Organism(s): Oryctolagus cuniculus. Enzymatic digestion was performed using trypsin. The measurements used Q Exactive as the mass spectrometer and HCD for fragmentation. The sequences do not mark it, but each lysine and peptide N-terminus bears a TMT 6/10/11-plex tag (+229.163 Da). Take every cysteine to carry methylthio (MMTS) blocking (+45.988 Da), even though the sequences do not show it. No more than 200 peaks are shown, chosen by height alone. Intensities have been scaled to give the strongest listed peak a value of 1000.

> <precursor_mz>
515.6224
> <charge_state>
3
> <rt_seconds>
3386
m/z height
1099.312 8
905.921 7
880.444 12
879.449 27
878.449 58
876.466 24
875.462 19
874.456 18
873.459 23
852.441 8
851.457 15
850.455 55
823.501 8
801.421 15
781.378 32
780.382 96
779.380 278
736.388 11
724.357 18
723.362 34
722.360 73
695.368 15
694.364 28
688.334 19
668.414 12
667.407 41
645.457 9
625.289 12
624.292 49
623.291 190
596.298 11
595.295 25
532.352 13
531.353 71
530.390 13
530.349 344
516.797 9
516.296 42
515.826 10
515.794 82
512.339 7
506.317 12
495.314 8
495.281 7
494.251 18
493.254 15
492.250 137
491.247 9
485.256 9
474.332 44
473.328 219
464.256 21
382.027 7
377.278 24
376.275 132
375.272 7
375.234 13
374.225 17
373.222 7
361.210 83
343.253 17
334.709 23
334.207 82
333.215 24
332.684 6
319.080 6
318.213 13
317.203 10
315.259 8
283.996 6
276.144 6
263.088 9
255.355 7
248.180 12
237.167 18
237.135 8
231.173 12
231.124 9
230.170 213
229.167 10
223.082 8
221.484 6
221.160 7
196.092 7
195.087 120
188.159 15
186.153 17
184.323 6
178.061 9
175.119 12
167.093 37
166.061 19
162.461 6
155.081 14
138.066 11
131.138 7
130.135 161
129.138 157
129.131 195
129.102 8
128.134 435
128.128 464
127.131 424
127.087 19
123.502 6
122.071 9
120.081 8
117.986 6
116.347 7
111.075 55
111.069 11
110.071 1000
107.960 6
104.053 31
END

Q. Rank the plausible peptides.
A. MMMVGVHGPK (high)

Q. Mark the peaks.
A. Imm-M = 104.053; Imm-H = 110.071; Imm-H iso1 = 111.075; int(GP-CO) = 127.087; reporter ion = 127.131; reporter ion = 128.128; reporter ion = 128.134; reporter ion = 129.131; reporter ion = 129.138; reporter ion = 130.135; reporter ion = 131.138; int(GP) = 155.081; int(HG-CO) = 167.093; int(HG) = 195.087; int(HG) iso1 = 196.092; intact tag = 230.170; intact tag iso1 = 231.173; int(VH) = 237.135; y2^2 = 237.167; int(MM) = 263.088; a1 = 333.215; y4^2 = 334.207; y4^2 iso1 = 334.709; b1 = 361.210; y1 = 376.275; y1 iso1 = 377.278; a2 = 464.256; y2 = 473.328; y2 iso1 = 474.332; b2 = 492.250; b2 iso1 = 493.254; y3-H2O = 512.339; y3 = 530.349; y3 iso1 = 531.353; y3 iso2 = 532.352; a3 = 595.295; a3 iso1 = 596.298; b3 = 623.291; b3 iso1 = 624.292; y4 = 667.407; y4 iso1 = 668.414; a4 = 694.364; a4 iso1 = 695.368; b4 = 722.360; b4 iso1 = 723.362; b5 = 779.380; b5 iso1 = 780.382; y6 = 823.501; a6 = 850.455; a6 iso1 = 851.457; b6 = 878.449; b6 iso1 = 879.449

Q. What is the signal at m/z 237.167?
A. Assignment for m/z 237.167: y2^2, i.e. the last 2 residues (PK), charge 2+.

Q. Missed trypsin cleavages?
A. None.

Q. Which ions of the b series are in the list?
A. b1, b2, b3, b4, b5 and b6.

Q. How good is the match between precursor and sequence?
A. The calculated m/z equals 515.6220; accordingly, the error equals +0.7 ppm.